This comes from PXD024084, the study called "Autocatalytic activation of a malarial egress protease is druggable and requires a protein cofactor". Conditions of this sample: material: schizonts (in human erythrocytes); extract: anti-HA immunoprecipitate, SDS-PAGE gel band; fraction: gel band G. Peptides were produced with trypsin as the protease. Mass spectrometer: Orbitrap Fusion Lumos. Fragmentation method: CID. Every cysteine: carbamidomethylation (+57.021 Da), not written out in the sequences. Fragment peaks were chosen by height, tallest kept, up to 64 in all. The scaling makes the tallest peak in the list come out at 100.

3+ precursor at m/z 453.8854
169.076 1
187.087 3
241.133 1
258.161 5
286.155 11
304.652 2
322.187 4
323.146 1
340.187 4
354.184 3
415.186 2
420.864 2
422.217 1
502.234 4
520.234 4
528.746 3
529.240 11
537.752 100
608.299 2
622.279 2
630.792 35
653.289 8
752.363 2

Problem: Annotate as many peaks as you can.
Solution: {"537.752": "y9++", "630.792": "y10++", "286.155": "b2+", "529.240": "y9-NH3++", "653.289": "y5+", "258.161": "a2+", "322.187": "y2+", "502.234": "y8++", "354.184": "b6++", "528.746": "y9-H2O++", "420.864": "y10+++", "608.299": "b5+", "622.279": "y10-NH3++", "304.652": "b5++", "752.363": "y6+", "323.146": "internal-ANH", "422.217": "internal-ANHV"}

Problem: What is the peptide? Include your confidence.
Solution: VWANHVSDEFR
Match confidence: confident